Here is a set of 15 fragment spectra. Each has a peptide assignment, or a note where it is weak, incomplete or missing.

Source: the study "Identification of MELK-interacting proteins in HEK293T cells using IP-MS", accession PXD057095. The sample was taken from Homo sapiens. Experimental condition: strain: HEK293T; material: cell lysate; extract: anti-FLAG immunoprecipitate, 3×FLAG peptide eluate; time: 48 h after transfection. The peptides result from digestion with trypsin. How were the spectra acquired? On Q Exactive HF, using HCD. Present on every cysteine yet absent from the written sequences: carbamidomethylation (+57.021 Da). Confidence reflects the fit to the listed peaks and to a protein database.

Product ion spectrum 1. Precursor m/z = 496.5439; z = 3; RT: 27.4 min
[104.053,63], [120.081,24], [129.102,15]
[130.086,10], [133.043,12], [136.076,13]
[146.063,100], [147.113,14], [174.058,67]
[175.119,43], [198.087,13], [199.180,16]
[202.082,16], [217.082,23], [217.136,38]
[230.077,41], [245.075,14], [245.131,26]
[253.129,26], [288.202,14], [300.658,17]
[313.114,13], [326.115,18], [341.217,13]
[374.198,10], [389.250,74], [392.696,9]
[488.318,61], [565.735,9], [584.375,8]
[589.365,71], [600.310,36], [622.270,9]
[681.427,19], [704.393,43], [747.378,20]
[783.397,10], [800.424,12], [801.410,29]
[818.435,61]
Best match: DELADEITNSASGK with a calcium ion in place of two protons (+37.947 Da); the site is not settled - 0.35
Identified fragments:
147.113: y1
565.735: y11^2
622.270: y12^2
245.075: b2
129.102: y1-H2O
130.086: y1-NH3
217.082: a2

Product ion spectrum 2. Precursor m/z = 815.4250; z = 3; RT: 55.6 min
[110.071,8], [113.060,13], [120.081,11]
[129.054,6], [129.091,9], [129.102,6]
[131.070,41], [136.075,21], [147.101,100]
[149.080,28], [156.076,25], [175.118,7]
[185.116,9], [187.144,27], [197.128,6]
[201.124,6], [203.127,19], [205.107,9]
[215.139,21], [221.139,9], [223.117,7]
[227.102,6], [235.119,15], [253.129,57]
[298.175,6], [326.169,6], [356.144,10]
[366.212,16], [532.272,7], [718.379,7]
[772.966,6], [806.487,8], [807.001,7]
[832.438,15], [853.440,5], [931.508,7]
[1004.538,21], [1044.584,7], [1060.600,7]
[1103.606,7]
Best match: TIFTSPVTPEELLYTDATVIPH - 0.60
Identified fragments:
156.076: y1
253.129: y2
366.212: y3
853.440: y8
215.139: b2
235.119: y2-H2O
197.128: b2-H2O
532.272: b5-H2O
187.144: a2
298.175: int PVT
356.144: int PEE
110.071: imm(H)
120.081: imm(F)
136.075: imm(Y)

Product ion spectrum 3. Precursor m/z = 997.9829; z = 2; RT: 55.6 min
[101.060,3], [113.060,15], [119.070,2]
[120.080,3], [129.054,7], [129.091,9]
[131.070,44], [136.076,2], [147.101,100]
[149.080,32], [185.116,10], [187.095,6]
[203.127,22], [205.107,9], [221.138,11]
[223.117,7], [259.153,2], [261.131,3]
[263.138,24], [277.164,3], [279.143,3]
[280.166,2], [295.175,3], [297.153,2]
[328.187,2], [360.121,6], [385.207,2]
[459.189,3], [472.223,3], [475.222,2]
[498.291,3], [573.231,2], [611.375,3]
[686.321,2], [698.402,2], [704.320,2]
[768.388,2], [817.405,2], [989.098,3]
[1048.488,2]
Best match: ILPCLTSEFVNPDM(ox)VPF - 0.45
Identified fragments:
263.138: y2
698.402: b6
120.080: imm(F)

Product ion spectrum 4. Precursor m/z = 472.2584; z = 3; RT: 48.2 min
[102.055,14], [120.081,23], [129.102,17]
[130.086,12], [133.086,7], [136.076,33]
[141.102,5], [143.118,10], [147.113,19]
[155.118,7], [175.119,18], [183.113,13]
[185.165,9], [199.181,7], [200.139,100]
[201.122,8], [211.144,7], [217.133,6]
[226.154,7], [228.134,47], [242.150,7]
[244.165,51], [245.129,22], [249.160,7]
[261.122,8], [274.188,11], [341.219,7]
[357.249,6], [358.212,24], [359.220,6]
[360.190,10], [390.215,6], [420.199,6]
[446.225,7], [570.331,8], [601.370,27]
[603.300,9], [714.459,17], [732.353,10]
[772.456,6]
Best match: PYVPLLEAEEVR - 0.90
Identified fragments:
175.119: y1
274.188: y2
603.300: y5
732.353: y6
261.122: b2
360.190: b3
570.331: b5
102.055: imm(E)
136.076: imm(Y)

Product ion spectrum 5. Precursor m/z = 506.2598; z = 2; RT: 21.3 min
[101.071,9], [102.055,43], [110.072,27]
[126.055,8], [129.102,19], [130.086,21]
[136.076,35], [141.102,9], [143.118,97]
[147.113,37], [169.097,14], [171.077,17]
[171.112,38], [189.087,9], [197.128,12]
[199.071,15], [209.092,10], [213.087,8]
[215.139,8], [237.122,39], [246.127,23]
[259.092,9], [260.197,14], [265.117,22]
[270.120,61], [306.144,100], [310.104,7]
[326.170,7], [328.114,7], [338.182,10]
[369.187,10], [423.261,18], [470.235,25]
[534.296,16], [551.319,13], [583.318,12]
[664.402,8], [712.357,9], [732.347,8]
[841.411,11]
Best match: GLEEITVHN - 0.99
Identified fragments:
270.120: y2
369.187: y3
470.235: y4
583.318: y5
712.357: y6
841.411: y7
171.112: b2
143.118: a2
338.182: int TVH
102.055: imm(E)
110.072: imm(H)

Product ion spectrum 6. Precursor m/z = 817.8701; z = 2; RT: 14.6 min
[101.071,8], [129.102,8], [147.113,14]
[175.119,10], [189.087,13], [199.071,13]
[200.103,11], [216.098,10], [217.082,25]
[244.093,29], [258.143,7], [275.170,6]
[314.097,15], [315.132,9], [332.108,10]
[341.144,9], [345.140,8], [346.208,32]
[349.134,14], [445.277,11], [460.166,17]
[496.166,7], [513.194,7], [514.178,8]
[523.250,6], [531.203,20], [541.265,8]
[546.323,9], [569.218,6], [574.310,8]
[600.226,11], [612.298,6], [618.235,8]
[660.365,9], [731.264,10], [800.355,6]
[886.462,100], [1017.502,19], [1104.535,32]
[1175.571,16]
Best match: N(deam)TDQASMPENTVAQK - 0.99
Identified fragments:
147.113: y1
275.170: y2
346.208: y3
445.277: y4
546.323: y5
660.365: y6
886.462: y8
1017.502: y9
1104.535: y10
1175.571: y11
217.082: b2
332.108: b3
460.166: b4
531.203: b5
618.235: b6
129.102: y1-H2O
258.143: y2-NH3
199.071: b2-H2O
314.097: b3-H2O
513.194: b5-H2O
514.178: b5-NH3
600.226: b6-H2O
731.264: b7-H2O
189.087: a2
200.103: int QA
216.098: int NT
244.093: int DQ
315.132: int DQA
341.144: int PEN
345.140: int TDQ
541.265: int PENTV
612.298: int PENTVA
101.071: imm(Q)

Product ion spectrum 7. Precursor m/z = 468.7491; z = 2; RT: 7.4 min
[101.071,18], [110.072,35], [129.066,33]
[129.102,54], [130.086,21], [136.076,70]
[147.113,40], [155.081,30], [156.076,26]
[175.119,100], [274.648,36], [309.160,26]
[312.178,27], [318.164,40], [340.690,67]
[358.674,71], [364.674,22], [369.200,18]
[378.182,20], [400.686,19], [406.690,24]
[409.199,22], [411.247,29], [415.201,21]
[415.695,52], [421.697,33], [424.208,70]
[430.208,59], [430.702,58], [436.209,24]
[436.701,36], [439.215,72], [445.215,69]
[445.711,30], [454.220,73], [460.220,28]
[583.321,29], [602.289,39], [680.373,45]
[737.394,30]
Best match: AGAGPGGPPQK - 0.99
Identified fragments:
147.113: y1
583.321: y6
680.373: y7
340.690: y7^2
737.394: y8
369.200: y8^2
129.066: b2
129.102: y1-H2O
130.086: y1-NH3
101.071: a2

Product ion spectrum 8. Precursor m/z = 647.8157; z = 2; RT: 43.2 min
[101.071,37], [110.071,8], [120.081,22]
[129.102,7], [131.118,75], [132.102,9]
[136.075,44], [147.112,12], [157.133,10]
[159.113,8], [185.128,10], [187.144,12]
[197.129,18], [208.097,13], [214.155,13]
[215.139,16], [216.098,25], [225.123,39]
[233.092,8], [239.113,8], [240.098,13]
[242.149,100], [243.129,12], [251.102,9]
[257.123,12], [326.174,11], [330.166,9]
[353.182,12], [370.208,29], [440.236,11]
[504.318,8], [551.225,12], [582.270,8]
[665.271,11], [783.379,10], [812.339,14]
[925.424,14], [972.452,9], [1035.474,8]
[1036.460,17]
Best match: LQQLFNHTM(ox)F - 0.95
Identified fragments:
551.225: y4
665.271: y5
812.339: y6
925.424: y7
242.149: b2
370.208: b3
1035.474: y8-H2O
1036.460: y8-NH3
582.270: y9-H2O^2
225.123: b2-NH3
353.182: b3-NH3
214.155: a2
239.113: int HT
257.123: int QQ
101.071: imm(Q)
110.071: imm(H)
120.081: imm(F)

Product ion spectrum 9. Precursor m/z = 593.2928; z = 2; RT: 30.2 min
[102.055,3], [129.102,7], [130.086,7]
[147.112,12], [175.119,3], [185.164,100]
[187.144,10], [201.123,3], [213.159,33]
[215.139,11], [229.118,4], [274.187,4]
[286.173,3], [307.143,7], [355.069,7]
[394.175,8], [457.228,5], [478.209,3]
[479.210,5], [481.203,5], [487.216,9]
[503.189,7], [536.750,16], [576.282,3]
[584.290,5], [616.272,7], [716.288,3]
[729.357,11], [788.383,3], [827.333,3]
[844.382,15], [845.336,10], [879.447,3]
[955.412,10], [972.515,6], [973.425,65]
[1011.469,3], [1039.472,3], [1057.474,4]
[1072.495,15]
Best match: none found

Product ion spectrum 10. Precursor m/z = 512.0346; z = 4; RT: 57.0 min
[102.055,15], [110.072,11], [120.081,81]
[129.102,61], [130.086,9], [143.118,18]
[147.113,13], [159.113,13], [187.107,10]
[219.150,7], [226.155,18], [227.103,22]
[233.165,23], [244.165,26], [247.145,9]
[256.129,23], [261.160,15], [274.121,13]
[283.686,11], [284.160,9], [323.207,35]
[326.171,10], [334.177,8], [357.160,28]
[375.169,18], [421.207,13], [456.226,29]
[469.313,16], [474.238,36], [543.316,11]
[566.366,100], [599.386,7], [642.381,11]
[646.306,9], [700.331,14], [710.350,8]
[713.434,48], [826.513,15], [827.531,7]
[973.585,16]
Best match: ICTVPEVSSVFIFPPKPK - 0.99
Identified fragments:
147.113: y1
244.165: y2
469.313: y4
566.366: y5
283.686: y5^2
713.434: y6
826.513: y7
973.585: y8
274.121: b2
375.169: b3
474.238: b4
700.331: b6
129.102: y1-H2O
130.086: y1-NH3
226.155: y2-H2O
357.160: b3-H2O
456.226: b4-H2O
159.113: int VS-CO
187.107: int VS
219.150: int VF-CO
227.103: int PE
233.165: int FI-CO
247.145: int VF
261.160: int FI
323.207: int PPK
326.171: int VPE
334.177: int SVF
421.207: int SSVF
102.055: imm(E)
120.081: imm(F)

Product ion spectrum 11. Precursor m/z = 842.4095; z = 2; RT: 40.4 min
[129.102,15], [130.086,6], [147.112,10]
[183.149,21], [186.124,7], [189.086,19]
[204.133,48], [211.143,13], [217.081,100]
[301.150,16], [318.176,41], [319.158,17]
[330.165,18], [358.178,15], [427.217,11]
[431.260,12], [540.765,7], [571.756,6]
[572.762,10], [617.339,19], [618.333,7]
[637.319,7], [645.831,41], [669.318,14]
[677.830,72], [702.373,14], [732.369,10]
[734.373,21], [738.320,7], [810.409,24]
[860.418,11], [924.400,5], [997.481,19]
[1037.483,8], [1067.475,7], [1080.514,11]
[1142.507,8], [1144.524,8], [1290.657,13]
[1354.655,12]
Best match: SELPIM(ox)HQDWLNGK - 0.99
Identified fragments:
147.112: y1
204.133: y2
318.176: y3
431.260: y4
617.339: y5
732.369: y6
860.418: y7
997.481: y8
1144.524: y9
572.762: y9^2
1354.655: y11
677.830: y11^2
734.373: y12^2
217.081: b2
330.165: b3
427.217: b4
1067.475: b9
129.102: y1-H2O
130.086: y1-NH3
186.124: y2-H2O
301.150: y3-NH3
1080.514: y9-CH4SO
540.765: y9-CH4SO^2
1290.657: y11-CH4SO
645.831: y11-CH4SO^2
702.373: y12-CH4SO^2
189.086: a2
810.409: precursor-CH4SO^2
183.149: int LP-CO
211.143: int LP
358.178: int PIM(ox)
738.320: int PIM(ox)HQD

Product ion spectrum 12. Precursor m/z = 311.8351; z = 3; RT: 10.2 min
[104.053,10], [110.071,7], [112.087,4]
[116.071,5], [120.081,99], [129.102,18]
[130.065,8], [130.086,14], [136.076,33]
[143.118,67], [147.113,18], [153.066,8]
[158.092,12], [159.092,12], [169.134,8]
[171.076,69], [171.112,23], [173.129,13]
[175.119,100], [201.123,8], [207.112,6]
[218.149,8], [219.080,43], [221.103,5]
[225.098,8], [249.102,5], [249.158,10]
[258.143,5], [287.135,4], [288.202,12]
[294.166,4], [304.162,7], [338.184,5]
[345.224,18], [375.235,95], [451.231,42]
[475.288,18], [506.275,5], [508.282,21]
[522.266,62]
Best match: HSLPSAYR with an M+3 precursor - 0.90
Identified fragments:
175.119: y1
225.098: b2
338.184: b3
522.266: b5
158.092: y1-NH3
110.071: imm(H)
112.087: imm(R-NH3)
136.076: imm(Y)

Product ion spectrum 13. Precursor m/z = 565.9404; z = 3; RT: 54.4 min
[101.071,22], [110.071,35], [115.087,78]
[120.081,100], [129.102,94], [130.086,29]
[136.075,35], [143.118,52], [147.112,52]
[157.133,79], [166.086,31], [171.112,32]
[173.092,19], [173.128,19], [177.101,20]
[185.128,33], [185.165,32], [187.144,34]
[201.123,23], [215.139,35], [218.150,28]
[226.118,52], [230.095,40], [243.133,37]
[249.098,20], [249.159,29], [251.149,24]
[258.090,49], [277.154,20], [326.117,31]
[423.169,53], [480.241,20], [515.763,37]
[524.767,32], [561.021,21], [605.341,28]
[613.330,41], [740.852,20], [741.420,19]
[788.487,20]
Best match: LHNFHQLSAPQPCF - 0.80
Identified fragments:
166.086: y1
326.117: y2
423.169: y3
251.149: b2
524.767: b9^2
480.241: b8-H2O^2
515.763: b9-H2O^2
101.071: imm(Q)
110.071: imm(H)
120.081: imm(F)

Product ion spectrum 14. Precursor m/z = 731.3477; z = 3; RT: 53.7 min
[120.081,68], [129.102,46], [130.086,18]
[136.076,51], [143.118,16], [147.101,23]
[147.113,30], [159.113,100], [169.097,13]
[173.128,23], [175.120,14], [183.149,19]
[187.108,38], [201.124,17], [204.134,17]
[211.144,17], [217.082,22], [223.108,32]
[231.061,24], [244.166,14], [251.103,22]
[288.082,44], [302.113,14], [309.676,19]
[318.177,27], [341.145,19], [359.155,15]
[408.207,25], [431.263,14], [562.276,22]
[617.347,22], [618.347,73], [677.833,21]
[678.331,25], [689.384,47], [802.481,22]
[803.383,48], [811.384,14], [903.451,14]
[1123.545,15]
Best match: DDGVSIPGEYTSFLAPISSSK with a sodium ion in place of a proton (+21.982 Da); the site is not settled - 0.40
Identified fragments:
147.113: y1
408.207: y4
618.347: y6
309.676: y6^2
689.384: y7
803.383: y15^2
903.451: y17^2
231.061: b2
288.082: b3
129.102: y1-H2O
130.086: y1-NH3
159.113: int VS-CO
169.097: int AP
173.128: int SI-CO
183.149: int IP-CO
187.108: int VS
201.124: int SI
211.144: int IP
359.155: int DGVS
120.081: imm(F)
136.076: imm(Y)

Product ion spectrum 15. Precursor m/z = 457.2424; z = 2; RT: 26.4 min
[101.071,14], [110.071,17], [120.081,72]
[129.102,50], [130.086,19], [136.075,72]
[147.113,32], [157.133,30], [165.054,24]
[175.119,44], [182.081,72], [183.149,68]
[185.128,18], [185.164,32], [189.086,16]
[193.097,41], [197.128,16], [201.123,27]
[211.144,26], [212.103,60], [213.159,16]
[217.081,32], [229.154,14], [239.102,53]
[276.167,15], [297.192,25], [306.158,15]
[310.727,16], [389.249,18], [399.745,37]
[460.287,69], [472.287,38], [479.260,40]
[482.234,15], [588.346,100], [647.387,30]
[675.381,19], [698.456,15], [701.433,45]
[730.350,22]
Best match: PPAVGGPVGY - 0.70
Identified fragments:
182.081: y1
239.102: y2
479.260: b6
675.381: b8
647.387: a8
136.075: imm(Y)